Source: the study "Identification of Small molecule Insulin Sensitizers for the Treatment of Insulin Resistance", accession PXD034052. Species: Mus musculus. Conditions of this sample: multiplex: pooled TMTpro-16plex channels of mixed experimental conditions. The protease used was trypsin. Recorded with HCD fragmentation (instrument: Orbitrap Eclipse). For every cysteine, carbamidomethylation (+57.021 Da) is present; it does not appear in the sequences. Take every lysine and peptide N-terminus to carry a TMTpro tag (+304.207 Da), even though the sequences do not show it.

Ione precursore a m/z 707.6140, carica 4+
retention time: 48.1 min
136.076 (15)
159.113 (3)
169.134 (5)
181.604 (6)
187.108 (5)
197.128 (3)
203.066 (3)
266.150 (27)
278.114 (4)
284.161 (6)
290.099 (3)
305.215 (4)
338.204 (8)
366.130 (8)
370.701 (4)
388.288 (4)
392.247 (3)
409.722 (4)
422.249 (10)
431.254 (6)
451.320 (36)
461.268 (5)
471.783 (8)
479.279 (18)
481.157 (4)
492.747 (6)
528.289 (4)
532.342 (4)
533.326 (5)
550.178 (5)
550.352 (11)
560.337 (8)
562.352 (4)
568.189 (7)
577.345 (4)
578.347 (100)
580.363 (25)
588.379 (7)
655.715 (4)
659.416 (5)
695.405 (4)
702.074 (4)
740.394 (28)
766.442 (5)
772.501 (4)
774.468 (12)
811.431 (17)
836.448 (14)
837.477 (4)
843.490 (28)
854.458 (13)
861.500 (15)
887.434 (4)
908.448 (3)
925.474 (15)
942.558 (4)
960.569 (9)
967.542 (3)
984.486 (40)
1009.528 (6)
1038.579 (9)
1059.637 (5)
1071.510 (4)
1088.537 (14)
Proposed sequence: SSVPVSVVSDSYDIYNACEK (confidence 0.99)
Chemical formula: C111[13C]14H197N25[15N]4O42S
Monoisotopic mass: 2826.4243 Da
Intensity explained: 69%
Protein: Nicotinamide phosphoribosyltransferase (Nampt, Q99KQ4)
Residues: 270-289
Measured neutral mass: 2826.427 Da
Specificity: one end was not made by the enzyme
Explained peaks: Imm-Y = 136.076 | int(SV-CO) = 159.113 | int(VP-CO) = 169.134 | int(SV) = 187.108 | int(VP) = 197.128 | int(SD) = 203.066 | int(SVP-H2O) = 266.150 | int(YN) = 278.114 | int(SVP) = 284.161 | int(SDS) = 290.099 | tag ion = 305.215 | int(DSY) = 366.130 | y3^2+ = 370.701 | b1 = 392.247 | y1 = 451.320 | b2-H2O = 461.268 | b2 = 479.279 | int(DSYD) = 481.157 | a3 = 550.352 | b3-H2O = 560.337 | y2-H2O = 562.352 | b3 = 578.347 | y2 = 580.363 | y3 = 740.394 | b5 = 774.468 | y4 = 811.431 | b6-H2O = 843.490 | b6 = 861.500 | y5-NH3 = 908.448 | y5 = 925.474 | b7-H2O = 942.558 | b7 = 960.569 | b8 = 1059.637 | y6-NH3 = 1071.510 | y6 = 1088.537